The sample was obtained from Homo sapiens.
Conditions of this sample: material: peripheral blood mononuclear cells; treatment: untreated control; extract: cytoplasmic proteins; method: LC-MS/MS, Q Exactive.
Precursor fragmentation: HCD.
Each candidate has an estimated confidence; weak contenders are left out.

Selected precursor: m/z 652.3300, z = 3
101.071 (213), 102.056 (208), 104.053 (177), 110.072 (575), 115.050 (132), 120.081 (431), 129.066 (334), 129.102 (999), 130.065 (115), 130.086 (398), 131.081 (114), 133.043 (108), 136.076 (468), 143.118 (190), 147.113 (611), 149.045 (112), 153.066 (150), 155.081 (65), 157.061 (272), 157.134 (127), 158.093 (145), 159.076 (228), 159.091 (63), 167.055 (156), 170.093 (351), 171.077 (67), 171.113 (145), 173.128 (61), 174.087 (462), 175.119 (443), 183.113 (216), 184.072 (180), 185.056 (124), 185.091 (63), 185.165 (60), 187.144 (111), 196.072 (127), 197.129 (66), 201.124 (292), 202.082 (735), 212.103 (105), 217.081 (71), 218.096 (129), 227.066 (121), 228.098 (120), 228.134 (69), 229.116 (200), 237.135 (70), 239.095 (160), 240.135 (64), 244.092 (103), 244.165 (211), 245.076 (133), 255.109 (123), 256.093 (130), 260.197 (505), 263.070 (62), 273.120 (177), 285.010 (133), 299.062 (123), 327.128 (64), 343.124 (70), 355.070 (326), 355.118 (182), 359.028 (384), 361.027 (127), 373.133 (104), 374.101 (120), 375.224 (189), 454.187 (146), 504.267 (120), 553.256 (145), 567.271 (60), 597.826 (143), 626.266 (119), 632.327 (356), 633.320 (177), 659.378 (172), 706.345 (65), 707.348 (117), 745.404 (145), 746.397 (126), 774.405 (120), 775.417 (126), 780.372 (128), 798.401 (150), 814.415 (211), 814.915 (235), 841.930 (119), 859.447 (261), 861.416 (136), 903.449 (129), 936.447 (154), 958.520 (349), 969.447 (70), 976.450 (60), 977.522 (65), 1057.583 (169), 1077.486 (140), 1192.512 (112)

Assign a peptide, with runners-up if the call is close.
{"NSASAIGC[+57.0215]HVVNIGAEDLK": 0.99}

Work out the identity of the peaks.
* 147.113 = y1
* 260.197 = y2
* 375.224 = y3
* 504.267 = y4
* 632.327 = y6
* 745.404 = y7
* 859.447 = y8
* 958.520 = y9
* 1057.583 = y10
* 597.826 = y11++
* 706.345 = y13++
* 841.930 = y16++
* 202.082 = b2
* 273.120 = b3
* 129.102 = y1-H2O
* 130.086 = y1-NH3
* 184.072 = b2-H2O
* 185.056 = b2-NH3
* 255.109 = b3-H2O
* 256.093 = b3-NH3
* 343.124 = b4-NH3
* 174.087 = a2
* 355.118 = int(GC[+57.0215]H)
* 373.133 = int(GAED)
* 454.187 = int(GC[+57.0215]HV)
* 102.056 = imm. E
* 110.072 = imm. H
* 133.043 = imm. C(cam)